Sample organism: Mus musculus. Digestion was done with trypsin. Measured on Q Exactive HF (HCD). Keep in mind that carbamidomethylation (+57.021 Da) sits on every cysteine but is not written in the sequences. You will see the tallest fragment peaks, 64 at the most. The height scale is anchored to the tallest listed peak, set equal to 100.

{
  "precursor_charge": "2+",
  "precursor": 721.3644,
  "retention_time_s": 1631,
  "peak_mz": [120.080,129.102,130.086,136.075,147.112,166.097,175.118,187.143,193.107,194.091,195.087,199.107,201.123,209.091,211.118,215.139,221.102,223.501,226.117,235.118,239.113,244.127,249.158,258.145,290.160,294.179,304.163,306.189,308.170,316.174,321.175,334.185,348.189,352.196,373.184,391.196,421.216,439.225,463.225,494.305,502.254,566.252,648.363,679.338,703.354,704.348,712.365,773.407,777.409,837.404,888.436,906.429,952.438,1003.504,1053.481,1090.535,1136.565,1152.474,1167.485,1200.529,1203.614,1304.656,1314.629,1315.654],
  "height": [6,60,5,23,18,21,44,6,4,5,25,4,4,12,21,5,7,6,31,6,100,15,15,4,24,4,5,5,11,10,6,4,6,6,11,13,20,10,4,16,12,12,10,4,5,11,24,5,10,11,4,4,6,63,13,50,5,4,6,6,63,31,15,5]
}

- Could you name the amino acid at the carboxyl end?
  Arginine, i.e. R.

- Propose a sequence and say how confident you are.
  HTLSPEETSSVVR, probability 99%

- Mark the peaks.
  175.12	y1
648.36	y6
777.41	y7
1003.50	y9
502.25	y9(2+)
1090.54	y10
1203.61	y11
1304.66	y12
239.11	b2
352.20	b3
439.23	b4
316.17	y6-NH3(2+)
888.44	y8-H2O
221.10	b2-H2O
334.19	b3-H2O
421.22	b4-H2O
211.12	a2
712.37	parent-H2O(2+)
187.14	int(TL-CO)
201.12	int(LS)
215.14	int(TL)

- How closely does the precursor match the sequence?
  The m/z should be 721.3677 in theory, so the error is -4.6 ppm.

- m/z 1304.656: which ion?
  Identity of m/z 1304.656: y12 - the last 12 residues (TLSPEETSSVVR), charge 1+.

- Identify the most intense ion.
  m/z 239.113 is identified as b2, representing the first 2 residues (HT), charge 1+.